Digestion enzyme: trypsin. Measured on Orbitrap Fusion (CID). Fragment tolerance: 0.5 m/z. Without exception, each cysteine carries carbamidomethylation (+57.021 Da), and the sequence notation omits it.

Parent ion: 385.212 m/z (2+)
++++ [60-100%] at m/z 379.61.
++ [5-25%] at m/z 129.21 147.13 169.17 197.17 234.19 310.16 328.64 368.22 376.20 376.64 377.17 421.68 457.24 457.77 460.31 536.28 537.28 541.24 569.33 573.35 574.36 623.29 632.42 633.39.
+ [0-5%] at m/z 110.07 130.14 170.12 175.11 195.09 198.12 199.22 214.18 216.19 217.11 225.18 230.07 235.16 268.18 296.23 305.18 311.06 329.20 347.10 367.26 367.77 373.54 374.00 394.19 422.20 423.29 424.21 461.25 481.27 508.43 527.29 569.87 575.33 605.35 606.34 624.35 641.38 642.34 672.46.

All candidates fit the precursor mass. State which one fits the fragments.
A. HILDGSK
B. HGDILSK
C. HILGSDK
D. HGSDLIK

B

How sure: almost certain, 99%
Fragment annotation:
ion	m/z
y1-H2O	129.21
y1	147.13
b2	195.09
y2-H2O	216.19
y2	234.19
b3	310.16
p-NH3 2+	377.17
b4	423.29
b4 M+1	424.21
y4	460.31
y4 M+1	461.25
b5	536.28
b6-H2O	605.35
b6	623.29
y6	632.42